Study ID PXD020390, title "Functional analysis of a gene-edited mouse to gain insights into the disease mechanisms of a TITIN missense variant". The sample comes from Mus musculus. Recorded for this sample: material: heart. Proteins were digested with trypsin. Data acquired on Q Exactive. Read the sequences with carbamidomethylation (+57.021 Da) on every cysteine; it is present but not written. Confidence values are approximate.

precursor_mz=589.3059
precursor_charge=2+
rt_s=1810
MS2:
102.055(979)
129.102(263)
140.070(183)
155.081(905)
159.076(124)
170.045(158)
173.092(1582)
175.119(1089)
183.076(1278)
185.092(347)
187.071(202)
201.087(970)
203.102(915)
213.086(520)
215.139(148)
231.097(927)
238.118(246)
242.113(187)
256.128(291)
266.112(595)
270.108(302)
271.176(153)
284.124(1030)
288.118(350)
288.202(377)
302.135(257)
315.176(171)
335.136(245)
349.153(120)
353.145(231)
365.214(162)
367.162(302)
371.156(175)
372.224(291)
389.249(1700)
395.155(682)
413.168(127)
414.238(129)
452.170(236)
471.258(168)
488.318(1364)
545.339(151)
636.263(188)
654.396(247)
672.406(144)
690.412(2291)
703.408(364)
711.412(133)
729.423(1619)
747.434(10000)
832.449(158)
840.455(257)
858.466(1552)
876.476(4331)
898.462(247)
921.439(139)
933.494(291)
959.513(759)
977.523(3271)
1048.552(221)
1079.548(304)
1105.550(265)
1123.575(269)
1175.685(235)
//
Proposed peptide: EATEGTTVTLR (confident, 99%)
Modifications: none; Elemental formula: C48H84N14O20; Theoretical neutral mass: 1176.5986 Da; Precursor error: -1.2 ppm; Organism: Mus musculus; Neutral mass: 1176.597 Da
Explained peaks:
y1	175.119
y2	288.202
y3	389.249
y4	488.318
y6	690.412
y7	747.434
y8	876.476
y9	977.523
y10	1048.552
b2	201.087
b3	302.135
y2-NH3	271.176
y3-NH3	372.224
y6-H2O	672.406
y7-H2O	729.423
y7-H2O^2+	365.214
y8-H2O	858.466
y9-H2O	959.513
b2-H2O	183.076
b3-H2O	284.124
b4-H2O	413.168
a1	102.055
a2	173.092
internal-GT	159.076
internal-TT-H2O	185.092
internal-EG	187.071
internal-TT	203.102
internal-TE-H2O	213.086
internal-TL	215.139
internal-TE	231.097
internal-TEG-H2O	270.108
internal-TEG	288.118